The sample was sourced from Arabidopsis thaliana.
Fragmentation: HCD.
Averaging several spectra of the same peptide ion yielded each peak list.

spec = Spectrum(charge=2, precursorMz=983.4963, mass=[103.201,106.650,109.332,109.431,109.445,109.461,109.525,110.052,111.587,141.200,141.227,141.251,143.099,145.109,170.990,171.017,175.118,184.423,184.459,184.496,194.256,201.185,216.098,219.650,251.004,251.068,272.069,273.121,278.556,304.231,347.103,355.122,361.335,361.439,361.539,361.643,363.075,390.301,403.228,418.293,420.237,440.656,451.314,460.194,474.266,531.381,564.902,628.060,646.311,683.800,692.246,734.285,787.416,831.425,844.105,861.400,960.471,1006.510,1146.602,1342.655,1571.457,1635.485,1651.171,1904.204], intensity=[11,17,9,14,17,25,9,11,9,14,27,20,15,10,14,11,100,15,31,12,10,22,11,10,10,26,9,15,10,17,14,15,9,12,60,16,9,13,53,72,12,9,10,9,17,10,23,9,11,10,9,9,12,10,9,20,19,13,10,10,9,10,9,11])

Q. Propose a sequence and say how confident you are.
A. (itraq8)-LLEC(cam)GEVSQQDIDR
ID confidence: near certain

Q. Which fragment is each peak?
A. 175.118 = y1, 403.228 = y3, 646.311 = y5, 861.400 = y7, 960.471 = y8, 418.293 = b1, 531.381 = b2, 1006.510 = b6, 273.121 = y2-NH3, 390.301 = a1, 347.103 = int EC(cam)G

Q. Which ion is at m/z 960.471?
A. The peak at m/z 960.471 is the ion y8, which here means the last 8 residues (VSQQDIDR), charge 1+.

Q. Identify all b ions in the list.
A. b1, b2 and b6.

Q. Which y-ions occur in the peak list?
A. y1, y3, y5, y7 and y8.